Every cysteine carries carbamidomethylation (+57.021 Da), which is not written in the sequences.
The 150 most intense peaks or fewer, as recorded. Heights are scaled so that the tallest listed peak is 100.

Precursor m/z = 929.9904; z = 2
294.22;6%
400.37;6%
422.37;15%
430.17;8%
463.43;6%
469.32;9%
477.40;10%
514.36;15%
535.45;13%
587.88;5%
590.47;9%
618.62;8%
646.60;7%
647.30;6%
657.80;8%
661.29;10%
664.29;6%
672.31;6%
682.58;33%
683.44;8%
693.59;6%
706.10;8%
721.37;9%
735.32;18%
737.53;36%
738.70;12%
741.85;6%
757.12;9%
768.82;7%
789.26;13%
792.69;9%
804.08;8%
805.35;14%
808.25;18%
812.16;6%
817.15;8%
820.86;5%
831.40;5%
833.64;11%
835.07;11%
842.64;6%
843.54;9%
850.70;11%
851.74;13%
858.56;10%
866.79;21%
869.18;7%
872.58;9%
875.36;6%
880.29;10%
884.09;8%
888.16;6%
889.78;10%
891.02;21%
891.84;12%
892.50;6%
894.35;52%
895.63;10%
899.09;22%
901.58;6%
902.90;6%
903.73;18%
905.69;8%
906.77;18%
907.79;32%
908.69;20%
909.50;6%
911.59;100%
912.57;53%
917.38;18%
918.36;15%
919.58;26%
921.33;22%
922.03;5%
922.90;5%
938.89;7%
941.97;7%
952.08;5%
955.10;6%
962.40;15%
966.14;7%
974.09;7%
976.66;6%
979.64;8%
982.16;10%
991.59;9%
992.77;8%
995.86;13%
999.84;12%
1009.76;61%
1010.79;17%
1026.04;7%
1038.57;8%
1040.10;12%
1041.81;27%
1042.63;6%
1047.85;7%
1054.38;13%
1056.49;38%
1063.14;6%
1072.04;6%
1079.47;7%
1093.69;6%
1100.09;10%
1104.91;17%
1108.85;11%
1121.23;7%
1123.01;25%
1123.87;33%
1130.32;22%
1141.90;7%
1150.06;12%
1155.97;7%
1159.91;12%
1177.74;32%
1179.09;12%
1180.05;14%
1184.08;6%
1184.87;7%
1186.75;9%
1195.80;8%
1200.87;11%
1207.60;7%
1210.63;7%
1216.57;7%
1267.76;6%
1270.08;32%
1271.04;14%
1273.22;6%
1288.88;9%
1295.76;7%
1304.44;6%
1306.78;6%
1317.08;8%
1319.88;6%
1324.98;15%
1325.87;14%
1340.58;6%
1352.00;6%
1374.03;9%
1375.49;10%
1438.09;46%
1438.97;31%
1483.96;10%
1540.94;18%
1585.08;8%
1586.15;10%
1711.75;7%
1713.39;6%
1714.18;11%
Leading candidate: DFIDVFIAQQFLFQK
Match probability: 0.99
Modifications: none; Chemical formula: C91H131N19O23; Calculated mass: 1857.9665 Da; Precursor error: -0.1 ppm; Intensity explained: 26%; Bond coverage: 8 of 14; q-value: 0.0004
Peak identities: y3 422.37, a4 463.43, y4 535.45, b5 590.47, y5 682.58, y5 isotope 683.44, b6 737.53, b6 isotope 738.70, y6-H2O 792.69, b7 850.70, b8-H2O 903.73, precursor-H2O²⁺ 921.33, y8 1009.76, y8 isotope 1010.79, y9 1123.01, b10 1177.74, y10 1270.08, y10 isotope 1271.04, b11-H2O 1306.78, b11 1324.98, b11 isotope 1325.87, y11-NH3 1352.00, b12 1438.09, b12 isotope 1438.97, y12 1483.96, b13 1585.08

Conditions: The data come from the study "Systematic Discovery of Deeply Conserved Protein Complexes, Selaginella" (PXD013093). The sample comes from Selaginella moellendorffii. Conditions of this sample: run type: fraction series; material: green tissue; extract: native protein extract, size exclusion chromatography; fraction: SEC fraction 33. Digestion of the proteins employed trypsin. Instrument for these spectra: Orbitrap Fusion Lumos. Fragment masses are of low resolution, good to about 0.5 m/z.